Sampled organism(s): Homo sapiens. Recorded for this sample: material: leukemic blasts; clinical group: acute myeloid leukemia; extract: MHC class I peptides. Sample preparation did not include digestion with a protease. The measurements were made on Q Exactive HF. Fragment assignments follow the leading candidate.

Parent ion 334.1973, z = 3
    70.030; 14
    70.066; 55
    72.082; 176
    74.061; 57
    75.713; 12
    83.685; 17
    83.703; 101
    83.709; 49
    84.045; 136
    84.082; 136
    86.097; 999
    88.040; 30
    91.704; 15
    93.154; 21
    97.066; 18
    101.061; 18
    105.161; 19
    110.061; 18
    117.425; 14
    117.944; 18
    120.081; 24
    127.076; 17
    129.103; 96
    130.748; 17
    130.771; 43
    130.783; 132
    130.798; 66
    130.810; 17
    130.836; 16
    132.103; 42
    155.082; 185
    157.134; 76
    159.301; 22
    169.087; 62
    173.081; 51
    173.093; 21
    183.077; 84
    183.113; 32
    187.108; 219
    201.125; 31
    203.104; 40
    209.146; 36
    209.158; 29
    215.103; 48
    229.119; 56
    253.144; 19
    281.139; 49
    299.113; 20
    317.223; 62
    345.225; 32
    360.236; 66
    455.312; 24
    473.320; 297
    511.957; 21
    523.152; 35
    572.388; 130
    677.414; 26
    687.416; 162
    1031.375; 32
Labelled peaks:
* 74.061 = y1^2+
* 360.236 = y3
* 473.320 = y4
* 572.388 = y5
* 687.416 = y6
* 129.103 = y1-H2O
* 187.108 = y2-NH3
* 455.312 = y4-H2O
* 183.077 = b2-H2O
* 173.093 = a2
* 201.125 = internal-LD-CO
* 215.103 = internal-DV
* 229.119 = internal-LD
* 72.082 = Imm-V
* 84.045 = Imm-E-H2O
* 84.082 = Imm-K-NH3
* 86.097 = Imm-L/I
* 88.040 = Imm-D
ID: EALDVIRGK 99%
Elemental formula: C43H77N13O14 | Calculated monoisotopic mass: 999.5713 Da | Intensity explained: 64% | Backbone bonds with an ion: 5 of 8 | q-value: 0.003 | Measured neutral mass: 999.570 Da